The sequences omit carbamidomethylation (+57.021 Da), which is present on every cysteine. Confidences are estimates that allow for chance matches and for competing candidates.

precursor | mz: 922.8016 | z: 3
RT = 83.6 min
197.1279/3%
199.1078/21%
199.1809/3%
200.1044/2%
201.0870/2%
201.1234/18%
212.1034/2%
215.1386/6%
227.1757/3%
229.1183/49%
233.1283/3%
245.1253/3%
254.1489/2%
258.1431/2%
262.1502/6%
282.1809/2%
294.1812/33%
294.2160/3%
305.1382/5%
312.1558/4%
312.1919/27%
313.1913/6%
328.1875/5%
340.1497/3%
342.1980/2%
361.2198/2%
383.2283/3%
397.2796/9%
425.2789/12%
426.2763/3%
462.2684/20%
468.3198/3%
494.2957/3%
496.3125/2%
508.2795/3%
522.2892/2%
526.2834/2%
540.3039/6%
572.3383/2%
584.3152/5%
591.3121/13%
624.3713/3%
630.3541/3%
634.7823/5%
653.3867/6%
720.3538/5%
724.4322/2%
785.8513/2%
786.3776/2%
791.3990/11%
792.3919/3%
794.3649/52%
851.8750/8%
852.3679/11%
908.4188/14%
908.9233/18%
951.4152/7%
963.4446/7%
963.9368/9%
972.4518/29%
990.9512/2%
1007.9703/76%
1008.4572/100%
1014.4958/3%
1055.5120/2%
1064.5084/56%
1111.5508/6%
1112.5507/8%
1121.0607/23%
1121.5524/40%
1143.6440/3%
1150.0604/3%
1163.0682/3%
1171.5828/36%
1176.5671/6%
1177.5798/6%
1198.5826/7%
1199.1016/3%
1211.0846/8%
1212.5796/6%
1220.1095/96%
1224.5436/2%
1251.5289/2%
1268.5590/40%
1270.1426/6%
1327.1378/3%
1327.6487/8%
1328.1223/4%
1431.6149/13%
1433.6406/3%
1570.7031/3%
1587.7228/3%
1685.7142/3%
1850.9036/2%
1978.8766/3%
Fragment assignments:
- y2 +SR, 262.1502
- y3 +V, 361.2198
- y4 +T, 462.2684
- y5 +Q[Deamidated], 591.3121
- y6 +E, 720.3538
- y7 +A, 791.3990
- y8 +C, 951.4152
- y9 +G, 1008.4572
- y11 +PY, 1268.5590
- y11++, 634.7823
- y12 +Y, 1431.6149
- y13 +R, 1587.7228
- y13++, 794.3649
- y14++ +D, 851.8750
- y15++ +L, 908.4188
- y16++ +Q, 972.4518
- y17++ +A, 1007.9703
- y18++ +L, 1064.5084
- y19++ +L, 1121.0607
- y20++ +T, 1171.5828
- y21++ +P, 1220.1095
- y23++ +DV, 1327.1378
- b2 +LD, 229.1183
- b3 +V, 328.1875
- b5 +PT, 526.2834
- y2-NH3, 245.1253
- y11-NH3, 1251.5289
- y13-NH3, 1570.7031
- y13-NH3++, 785.8513
- y14-NH3, 1685.7142
- y16-H2O++, 963.4446
- y16-NH3++, 963.9368
- y18-H2O++, 1055.5120
- y19-NH3++, 1112.5507
- y20-NH3++, 1163.0682
- y21-H2O++, 1211.0846
- b5-H2O, 508.2795
- a2, 201.1234
- internal VP, 197.1279
- internal PT, 199.1078
- internal LL-CO, 199.1809
- internal AQ, 200.1044
- internal AE, 201.0870
- internal TL, 215.1386
- internal LL, 227.1757
- internal PTL-H2O, 294.1812
- internal DVP, 312.1558
- internal PTL, 312.1919
- internal PTLL, 425.2789
- internal PTLLA, 496.3125
- internal PTLLAQ, 624.3713
- y15++ isotope, 908.9233
- y23++ isotope, 1327.6487
Best match: LDVPTLLAQLDRYPYGCAEQ[Deamidated]TVSR
Chance of being right: 99%
Calculated monoisotopic mass: 2765.3694 Da
Error: +4.9 ppm
Intensity explained: 82%
Bonds covered: 21 of 23

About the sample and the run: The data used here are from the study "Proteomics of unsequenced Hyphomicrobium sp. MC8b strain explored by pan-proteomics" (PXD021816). The sample was obtained from Hyphomicrobium sp. MC8b. Proteins were cut into peptides with trypsin. Acquired on Q Exactive HF.